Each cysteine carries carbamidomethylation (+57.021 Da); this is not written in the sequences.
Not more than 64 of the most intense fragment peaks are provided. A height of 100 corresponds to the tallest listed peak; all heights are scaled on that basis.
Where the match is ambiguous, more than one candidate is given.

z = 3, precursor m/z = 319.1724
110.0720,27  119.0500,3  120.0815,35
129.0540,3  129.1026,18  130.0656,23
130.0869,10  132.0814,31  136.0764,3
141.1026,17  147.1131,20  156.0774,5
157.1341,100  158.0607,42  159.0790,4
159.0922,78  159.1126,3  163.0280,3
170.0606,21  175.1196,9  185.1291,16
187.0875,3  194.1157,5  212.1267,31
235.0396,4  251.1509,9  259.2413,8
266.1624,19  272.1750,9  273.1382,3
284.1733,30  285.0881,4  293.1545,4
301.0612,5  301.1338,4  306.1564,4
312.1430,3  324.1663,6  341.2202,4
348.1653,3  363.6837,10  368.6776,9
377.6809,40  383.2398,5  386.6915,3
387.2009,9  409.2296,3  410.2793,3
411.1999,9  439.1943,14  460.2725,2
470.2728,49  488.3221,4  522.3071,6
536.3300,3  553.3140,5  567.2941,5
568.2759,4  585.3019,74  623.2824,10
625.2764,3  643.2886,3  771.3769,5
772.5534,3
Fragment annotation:
110.07: imm(H)
129.10: y1-H2O
130.09: y1-NH3
147.11: y1
157.13: a2
159.09: imm(W)
185.13: b2
266.16: y2-H2O
284.17: y2
293.15: y5 2+
306.16: int. SVH-H2O
324.17: int. SVH
377.68: y6-NH3 2+
383.24: y3
439.19: int. DSVH
470.27: y4
567.29: y5-H2O
568.28: y5-NH3
585.30: y5
771.38: y6
Match: ALWDSVHK (secure, 99%)
Modified residues: none | Elemental formula: C44H66N12O12 | Precursor mass error: +3.2 ppm | Intensity explained: 58% | Bonds covered: 6 of 7 | Order not fixed by the main ion series: A1-L2

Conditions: organism=Homo sapiens. The proteins had been digested by trypsin. The experiment used HCD for fragmentation.